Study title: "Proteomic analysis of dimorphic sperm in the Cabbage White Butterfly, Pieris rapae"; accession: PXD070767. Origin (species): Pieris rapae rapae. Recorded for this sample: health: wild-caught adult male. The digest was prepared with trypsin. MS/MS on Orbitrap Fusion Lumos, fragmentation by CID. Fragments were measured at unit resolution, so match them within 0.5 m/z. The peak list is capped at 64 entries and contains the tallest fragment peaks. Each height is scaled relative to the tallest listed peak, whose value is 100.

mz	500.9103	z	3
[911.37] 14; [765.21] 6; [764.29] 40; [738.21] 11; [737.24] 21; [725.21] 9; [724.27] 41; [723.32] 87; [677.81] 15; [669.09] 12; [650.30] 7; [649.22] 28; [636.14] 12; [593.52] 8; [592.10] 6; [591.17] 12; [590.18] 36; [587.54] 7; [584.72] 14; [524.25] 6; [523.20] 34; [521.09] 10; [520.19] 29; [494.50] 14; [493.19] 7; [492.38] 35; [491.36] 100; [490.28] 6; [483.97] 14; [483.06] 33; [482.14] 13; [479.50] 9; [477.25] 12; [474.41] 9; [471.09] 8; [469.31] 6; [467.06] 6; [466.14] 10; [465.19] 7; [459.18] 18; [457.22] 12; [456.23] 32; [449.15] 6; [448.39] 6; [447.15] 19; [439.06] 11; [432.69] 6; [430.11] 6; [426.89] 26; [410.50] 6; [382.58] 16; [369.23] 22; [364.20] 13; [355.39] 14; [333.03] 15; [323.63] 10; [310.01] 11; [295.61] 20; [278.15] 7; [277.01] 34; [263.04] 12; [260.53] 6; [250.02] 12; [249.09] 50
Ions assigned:
310.01 y2
520.19 y4
260.53 y4(2+)
649.22 y5
764.29 y6
382.58 y6(2+)
911.37 y7
456.23 y7(2+)
584.72 y9(2+)
333.03 b3
430.11 b4
590.18 b5
295.61 b5(2+)
737.24 b6
369.23 b6(2+)
426.89 b7(2+)
491.36 b8(2+)
482.14 b8-H2O(2+)
677.81 b11(2+) or y11-H2O(2+)
521.09 y4 isotope
591.17 b5 isotope
650.30 y5 isotope
738.21 b6 isotope
765.21 y6 isotope
Proposed sequence: KGFPC[+57.0215]FDEPIYK - 99%
Elemental formula: C71H101N15O19S
Error: -1.9 ppm
Neutral mass: 1499.709 Da